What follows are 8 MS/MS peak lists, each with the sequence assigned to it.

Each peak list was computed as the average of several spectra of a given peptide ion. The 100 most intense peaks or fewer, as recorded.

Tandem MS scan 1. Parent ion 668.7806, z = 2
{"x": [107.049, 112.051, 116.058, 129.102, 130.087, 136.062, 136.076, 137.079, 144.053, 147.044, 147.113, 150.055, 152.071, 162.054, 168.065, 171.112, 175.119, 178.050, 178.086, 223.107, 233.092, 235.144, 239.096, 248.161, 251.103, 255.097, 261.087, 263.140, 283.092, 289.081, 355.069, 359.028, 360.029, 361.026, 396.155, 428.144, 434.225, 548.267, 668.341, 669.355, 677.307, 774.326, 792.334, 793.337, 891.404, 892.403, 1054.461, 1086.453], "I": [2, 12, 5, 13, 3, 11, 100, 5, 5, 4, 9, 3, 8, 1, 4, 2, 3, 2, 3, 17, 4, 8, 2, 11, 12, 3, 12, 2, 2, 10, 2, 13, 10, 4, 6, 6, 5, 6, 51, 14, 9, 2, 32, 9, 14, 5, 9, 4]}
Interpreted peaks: 147.113: y(1), 248.161: y(2), 434.225: y(4), 548.267: y(5), 677.307: y(6), 792.334: y(7), 891.404: y(8), 1086.453: y(9), 251.103: b(2), 129.102: y(1)-H2O, 130.087: y(1)-NH3, 774.326: y(7)-H2O, 233.092: b(2)-H2O, 428.144: b(3)-H2O, 223.107: a(2), 255.097: internal SY(diox)-CO, 283.092: internal SY(diox), 136.076: immonium Y, 137.079: immonium Y 13C, 793.337: y(7) 13C, 892.403: y(8) 13C
Ranked matches:
#1 YSY(diox)VDENGETK (prob. 99%)

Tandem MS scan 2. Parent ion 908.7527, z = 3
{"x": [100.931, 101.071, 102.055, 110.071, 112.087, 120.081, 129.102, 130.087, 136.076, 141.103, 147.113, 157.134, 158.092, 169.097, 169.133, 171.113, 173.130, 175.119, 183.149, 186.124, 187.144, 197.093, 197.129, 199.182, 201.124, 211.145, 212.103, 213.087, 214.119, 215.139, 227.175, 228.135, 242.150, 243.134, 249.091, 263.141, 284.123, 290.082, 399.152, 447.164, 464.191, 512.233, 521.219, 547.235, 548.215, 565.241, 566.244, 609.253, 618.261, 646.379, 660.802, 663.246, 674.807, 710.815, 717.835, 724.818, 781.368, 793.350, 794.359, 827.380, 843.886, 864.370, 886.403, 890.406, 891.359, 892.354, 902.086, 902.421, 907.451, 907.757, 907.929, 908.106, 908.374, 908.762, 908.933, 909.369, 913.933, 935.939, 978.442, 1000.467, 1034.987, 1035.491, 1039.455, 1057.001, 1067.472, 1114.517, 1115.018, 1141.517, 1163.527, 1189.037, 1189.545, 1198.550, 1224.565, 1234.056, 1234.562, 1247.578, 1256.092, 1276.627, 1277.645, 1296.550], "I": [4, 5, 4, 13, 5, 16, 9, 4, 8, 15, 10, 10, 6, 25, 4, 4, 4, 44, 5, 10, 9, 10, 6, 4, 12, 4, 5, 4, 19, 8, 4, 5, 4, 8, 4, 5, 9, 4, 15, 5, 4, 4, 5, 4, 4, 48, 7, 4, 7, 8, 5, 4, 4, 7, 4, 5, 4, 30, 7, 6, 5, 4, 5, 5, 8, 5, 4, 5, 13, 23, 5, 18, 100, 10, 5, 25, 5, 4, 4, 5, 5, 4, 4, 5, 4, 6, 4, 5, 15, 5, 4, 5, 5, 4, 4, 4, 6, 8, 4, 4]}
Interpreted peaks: 175.119: y(1), 464.191: y(3), 565.241: y(4), 793.350: y(6), 1163.527: y(10), 1276.627: y(11), 886.403: y(15)++, 1000.467: y(17)++, 1057.001: y(18)++, 1114.517: y(19)++, 214.119: b(2), 158.092: y(1)-NH3, 447.164: y(3)-NH3, 547.235: y(4)-H2O, 548.215: y(4)-NH3, 663.246: y(5)-NH3, 891.359: y(7)-NH3, 1198.550: y(21)-H2O++, 1247.578: y(22)-NH3++, 197.093: b(2)-NH3, 186.124: a(2), 908.762: p+++, 284.123: internal PAD, 399.152: internal PADD, 512.233: internal PADDI, 102.055: immonium E, 112.087: immonium R-NH3, 566.244: y(4) 13C, 794.359: y(6) 13C, 892.354: y(7)-NH3 13C, 1115.018: y(19)++ 13C, 1277.645: y(11) 13C
Ranked matches:
#1 VNPADDIEVINTELALADLDTC(cam)ER + a potassium ion in place of a proton (+37.956 Da) (site open) (prob. 90%)

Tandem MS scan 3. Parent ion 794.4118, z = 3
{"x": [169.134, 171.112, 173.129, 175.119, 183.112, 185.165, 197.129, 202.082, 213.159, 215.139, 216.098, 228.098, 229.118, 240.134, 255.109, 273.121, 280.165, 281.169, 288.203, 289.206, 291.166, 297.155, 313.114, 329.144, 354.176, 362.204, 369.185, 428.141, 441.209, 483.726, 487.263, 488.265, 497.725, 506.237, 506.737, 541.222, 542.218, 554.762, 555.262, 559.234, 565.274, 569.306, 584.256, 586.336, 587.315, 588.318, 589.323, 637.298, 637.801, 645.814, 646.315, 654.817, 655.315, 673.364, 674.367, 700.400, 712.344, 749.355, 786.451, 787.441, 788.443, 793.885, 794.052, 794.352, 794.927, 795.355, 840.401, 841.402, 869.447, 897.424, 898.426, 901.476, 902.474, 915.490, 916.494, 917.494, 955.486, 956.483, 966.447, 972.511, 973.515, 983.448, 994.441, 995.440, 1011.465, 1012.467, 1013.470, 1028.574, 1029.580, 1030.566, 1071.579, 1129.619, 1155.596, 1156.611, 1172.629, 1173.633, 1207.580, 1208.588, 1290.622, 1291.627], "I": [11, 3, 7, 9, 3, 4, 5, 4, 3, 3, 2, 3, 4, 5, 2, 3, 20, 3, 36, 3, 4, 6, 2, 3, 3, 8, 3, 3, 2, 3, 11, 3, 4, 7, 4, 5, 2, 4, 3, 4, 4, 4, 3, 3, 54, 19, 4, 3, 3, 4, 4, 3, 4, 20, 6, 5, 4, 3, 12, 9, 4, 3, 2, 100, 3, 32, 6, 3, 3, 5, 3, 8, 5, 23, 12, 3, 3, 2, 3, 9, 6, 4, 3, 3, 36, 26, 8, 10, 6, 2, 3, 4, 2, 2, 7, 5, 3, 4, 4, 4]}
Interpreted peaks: 291.166: y(3), 362.204: y(4), 587.315: y(6), 700.400: y(7), 901.476: y(9), 972.511: y(10), 1071.579: y(11), 1172.629: y(12), 216.098: b(2), 569.306: y(6)-H2O, 955.486: y(10)-NH3, 1155.596: y(12)-NH3, 255.109: internal ANS-H2O, 273.121: internal ANS, 297.155: internal PQA, 354.176: internal PQAG, 441.209: internal PQAGS, 588.318: y(6) 13C, 589.323: y(6) 13C2, 902.474: y(9) 13C, 956.483: y(10)-NH3 13C, 973.515: y(10) 13C, 1156.611: y(12)-NH3 13C, 1173.633: y(12) 13C
Ranked matches:
#1 SQTVHFQGN(me)PVTVANSIPQAGSK (prob. 90%)

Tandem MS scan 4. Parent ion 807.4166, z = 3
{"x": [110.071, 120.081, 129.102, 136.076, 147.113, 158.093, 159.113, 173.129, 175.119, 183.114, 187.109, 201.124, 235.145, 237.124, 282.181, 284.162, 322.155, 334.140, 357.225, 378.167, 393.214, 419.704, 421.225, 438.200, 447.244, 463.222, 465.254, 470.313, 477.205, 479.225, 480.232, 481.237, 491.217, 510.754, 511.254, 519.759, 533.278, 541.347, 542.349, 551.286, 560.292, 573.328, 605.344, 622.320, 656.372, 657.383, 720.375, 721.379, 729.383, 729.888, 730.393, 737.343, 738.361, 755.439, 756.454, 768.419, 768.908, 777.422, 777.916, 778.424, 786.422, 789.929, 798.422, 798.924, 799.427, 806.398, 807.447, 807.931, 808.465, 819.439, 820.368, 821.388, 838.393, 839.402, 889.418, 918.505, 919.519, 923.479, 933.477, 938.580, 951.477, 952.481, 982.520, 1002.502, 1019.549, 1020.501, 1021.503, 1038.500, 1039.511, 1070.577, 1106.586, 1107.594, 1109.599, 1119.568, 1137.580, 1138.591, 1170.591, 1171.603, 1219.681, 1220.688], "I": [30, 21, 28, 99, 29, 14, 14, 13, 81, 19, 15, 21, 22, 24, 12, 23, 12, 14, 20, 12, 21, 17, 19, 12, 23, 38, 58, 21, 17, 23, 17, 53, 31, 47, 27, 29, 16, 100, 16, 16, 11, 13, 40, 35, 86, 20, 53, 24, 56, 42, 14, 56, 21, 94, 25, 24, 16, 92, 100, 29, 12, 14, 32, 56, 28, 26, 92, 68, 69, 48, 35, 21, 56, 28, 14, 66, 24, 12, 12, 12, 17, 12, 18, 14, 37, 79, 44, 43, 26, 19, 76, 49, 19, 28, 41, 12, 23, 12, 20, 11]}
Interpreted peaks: 175.119: y(1), 322.155: y(2), 421.225: y(3), 605.344: y(5), 720.375: y(6), 819.439: y(7), 982.520: y(8), 1170.591: y(10), 438.200: b(4), 551.286: b(5), 622.320: b(6), 737.343: b(7), 838.393: b(8), 419.704: b(8)++, 951.477: b(9), 1038.500: b(10), 519.759: b(10)++, 1137.580: b(11), 158.093: y(1)-NH3, 357.225: y(3)-CH4SO, 470.313: y(4)-CH4SO, 541.347: y(5)-CH4SO, 656.372: y(6)-CH4SO, 755.439: y(7)-CH4SO, 918.505: y(8)-CH4SO, 1019.549: y(9)-CH4SO, 1106.586: y(10)-CH4SO, 1219.681: y(11)-CH4SO, 533.278: b(5)-H2O, 820.368: b(8)-H2O, 933.477: b(9)-H2O, 1020.501: b(10)-H2O, 510.754: b(10)-H2O++, 1119.568: b(11)-H2O, 560.292: b(11)-H2O++, 923.479: a(9), 1109.599: a(11), 378.167: internal YVD, 136.076: immonium Y, 511.254: b(10)-H2O++ 13C, 542.349: y(5)-CH4SO 13C, 657.383: y(6)-CH4SO 13C, 721.379: y(6) 13C, 756.454: y(7)-CH4SO 13C, 839.402: b(8) 13C, 919.519: y(8)-CH4SO 13C, 952.481: b(9) 13C, 1021.503: b(10)-H2O 13C, 1039.511: b(10) 13C, 1107.594: y(10)-CH4SO 13C, 1138.591: b(11) 13C, 1171.603: y(10) 13C, 1220.688: y(11)-CH4SO 13C
Ranked matches:
#1 KGETLADTISVISTYVDAIVM(ox)R with a sodium ion in place of a proton (+21.982 Da) (unlocalised) (prob. 99%)

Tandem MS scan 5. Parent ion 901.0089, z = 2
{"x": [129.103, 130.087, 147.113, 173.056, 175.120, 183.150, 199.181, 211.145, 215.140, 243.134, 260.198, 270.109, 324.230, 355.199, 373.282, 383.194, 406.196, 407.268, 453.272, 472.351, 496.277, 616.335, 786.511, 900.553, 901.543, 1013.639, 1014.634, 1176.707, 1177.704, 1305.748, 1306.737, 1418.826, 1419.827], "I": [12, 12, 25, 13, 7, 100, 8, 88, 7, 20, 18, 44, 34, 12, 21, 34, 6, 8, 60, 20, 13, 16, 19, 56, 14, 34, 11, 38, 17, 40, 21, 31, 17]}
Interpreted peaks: 147.113: y(1), 260.198: y(2), 373.282: y(3), 472.351: y(4), 786.511: y(7), 1013.639: y(9), 1176.707: y(10), 1305.748: y(11), 1418.826: y(12), 173.056: b(1), 270.109: b(2), 383.194: b(3), 496.277: b(4), 129.103: y(1)-H2O, 130.087: y(1)-NH3, 355.199: a(3), 183.150: internal PI-CO, 211.145: internal PI, 215.140: internal IE-CO, 243.134: internal IE, 324.230: internal PII, 406.196: internal IEY, 453.272: internal PIIE, 616.335: internal PIIEY, 1014.634: y(9) 13C, 1177.704: y(10) 13C, 1306.737: y(11) 13C, 1419.827: y(12) 13C
Ranked matches:
#1 (carb)-EPIIEYLNSNIVLLK (prob. 99%)

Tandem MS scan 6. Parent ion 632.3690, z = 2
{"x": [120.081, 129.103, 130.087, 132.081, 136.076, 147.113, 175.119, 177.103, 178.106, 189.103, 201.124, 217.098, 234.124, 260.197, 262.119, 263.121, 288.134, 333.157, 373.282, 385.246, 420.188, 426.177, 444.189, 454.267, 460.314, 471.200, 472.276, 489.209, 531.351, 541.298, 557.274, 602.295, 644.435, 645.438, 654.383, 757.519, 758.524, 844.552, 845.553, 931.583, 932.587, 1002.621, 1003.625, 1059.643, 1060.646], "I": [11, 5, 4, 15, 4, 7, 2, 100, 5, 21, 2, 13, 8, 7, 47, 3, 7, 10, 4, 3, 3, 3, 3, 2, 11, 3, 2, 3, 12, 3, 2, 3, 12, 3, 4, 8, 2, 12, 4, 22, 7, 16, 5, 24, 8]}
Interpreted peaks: 147.113: y(1), 260.197: y(2), 373.282: y(3), 460.314: y(4), 531.351: y(5), 644.435: y(6), 757.519: y(7), 844.552: y(8), 931.583: y(9), 1002.621: y(10), 1059.643: y(11), 262.119: b(2), 333.157: b(3), 420.188: b(4), 129.103: y(1)-H2O, 130.087: y(1)-NH3, 489.209: b(5)-H2O, 602.295: b(6)-H2O, 177.103: a(1), 234.124: a(2), 201.124: internal SL, 385.246: internal SLLA, 120.081: immonium F, 178.106: a(1) 13C, 263.121: b(2) 13C, 645.438: y(6) 13C, 758.524: y(7) 13C, 845.553: y(8) 13C, 932.587: y(9) 13C, 1003.625: y(10) 13C, 1060.646: y(11) 13C
Ranked matches:
#1 (cam)-FGASSLLASLLK (prob. 99%)

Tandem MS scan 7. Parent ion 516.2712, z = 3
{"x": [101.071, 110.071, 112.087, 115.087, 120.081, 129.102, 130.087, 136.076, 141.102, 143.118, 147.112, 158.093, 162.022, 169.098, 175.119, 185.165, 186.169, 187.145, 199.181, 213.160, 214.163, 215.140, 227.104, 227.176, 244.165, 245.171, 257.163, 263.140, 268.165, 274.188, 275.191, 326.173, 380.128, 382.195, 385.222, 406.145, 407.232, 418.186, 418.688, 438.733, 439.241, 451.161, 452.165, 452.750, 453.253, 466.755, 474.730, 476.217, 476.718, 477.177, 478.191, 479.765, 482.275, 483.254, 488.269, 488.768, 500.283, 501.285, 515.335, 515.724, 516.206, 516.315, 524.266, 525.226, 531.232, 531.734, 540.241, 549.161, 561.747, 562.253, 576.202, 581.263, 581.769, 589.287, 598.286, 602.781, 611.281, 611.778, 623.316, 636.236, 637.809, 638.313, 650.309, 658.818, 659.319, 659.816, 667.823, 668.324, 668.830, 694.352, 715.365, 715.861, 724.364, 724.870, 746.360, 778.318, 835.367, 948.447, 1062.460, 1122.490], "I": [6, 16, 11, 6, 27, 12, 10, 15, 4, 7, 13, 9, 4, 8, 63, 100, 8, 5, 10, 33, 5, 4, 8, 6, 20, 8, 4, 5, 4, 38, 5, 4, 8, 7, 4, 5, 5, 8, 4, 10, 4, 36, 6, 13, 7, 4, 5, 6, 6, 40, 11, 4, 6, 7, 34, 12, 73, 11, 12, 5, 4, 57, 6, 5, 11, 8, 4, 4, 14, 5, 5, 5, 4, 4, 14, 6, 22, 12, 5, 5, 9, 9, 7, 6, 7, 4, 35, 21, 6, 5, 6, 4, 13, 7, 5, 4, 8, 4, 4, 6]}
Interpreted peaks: 175.119: y(1), 274.188: y(2), 500.283: y(4), 476.217: y(8)++, 1122.490: y(10), 561.747: y(10)++, 611.281: y(11)++, 667.823: y(12)++, 724.364: y(13)++, 213.160: b(2), 158.093: y(1)-NH3, 257.163: y(2)-NH3, 385.222: y(3)-H2O, 482.275: y(4)-H2O, 483.254: y(4)-NH3, 636.236: y(5)-NH3, 602.781: y(11)-NH3++, 658.818: y(12)-H2O++, 659.319: y(12)-NH3++, 715.365: y(13)-H2O++, 185.165: a(2), 199.181: internal IL-CO, 227.104: internal PE, 227.176: internal IL, 326.173: internal PEV, 101.071: immonium Q, 112.087: immonium R-NH3, 186.169: a(2) 13C, 214.163: b(2) 13C, 275.191: y(2) 13C, 476.718: y(8)++ 13C, 501.285: y(4) 13C, 562.253: y(10)++ 13C, 611.778: y(11)++ 13C, 659.816: y(12)-NH3++ 13C, 668.324: y(12)++ 13C, 668.830: y(12)++ 13C2, 715.861: y(13)-H2O++ 13C, 724.870: y(13)++ 13C
Ranked matches:
#1 VILVGNLGQDPEVR with a potassium ion in place of a proton (+37.956 Da); the site is not settled (prob. 99%)

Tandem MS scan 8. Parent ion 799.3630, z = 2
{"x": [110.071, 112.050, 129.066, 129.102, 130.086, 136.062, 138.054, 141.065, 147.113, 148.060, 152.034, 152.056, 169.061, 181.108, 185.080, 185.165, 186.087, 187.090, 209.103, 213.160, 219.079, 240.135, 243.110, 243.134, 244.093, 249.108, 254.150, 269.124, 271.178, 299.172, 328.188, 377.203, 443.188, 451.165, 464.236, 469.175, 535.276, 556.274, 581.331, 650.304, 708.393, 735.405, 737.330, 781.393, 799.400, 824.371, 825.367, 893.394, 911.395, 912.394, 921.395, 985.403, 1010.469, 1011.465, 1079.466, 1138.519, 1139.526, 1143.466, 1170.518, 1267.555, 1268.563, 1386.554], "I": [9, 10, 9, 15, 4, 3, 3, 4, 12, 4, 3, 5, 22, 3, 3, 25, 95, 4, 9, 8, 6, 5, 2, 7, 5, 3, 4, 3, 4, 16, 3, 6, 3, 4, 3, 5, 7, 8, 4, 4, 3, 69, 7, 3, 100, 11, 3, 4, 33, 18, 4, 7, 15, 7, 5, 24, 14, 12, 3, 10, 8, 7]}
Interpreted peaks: 147.113: y(1), 377.203: y(3), 464.236: y(4), 535.276: y(5), 650.304: y(6), 737.330: y(7), 824.371: y(8), 911.395: y(9), 1010.469: y(10), 1138.519: y(12), 186.087: b(2), 299.172: b(3), 129.102: y(1)-H2O, 130.086: y(1)-NH3, 893.394: y(9)-H2O, 169.061: b(2)-NH3, 271.178: a(3), 129.066: internal GA, 187.090: b(2) 13C, 825.367: y(8) 13C, 912.394: y(9) 13C, 1011.465: y(10) 13C, 1139.526: y(12) 13C
Ranked matches:
#1 GQIE(diox)GAVSSSDASTEK (prob. 99%)

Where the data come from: The sample was sourced from Escherichia coli. Precursors were fragmented using HCD.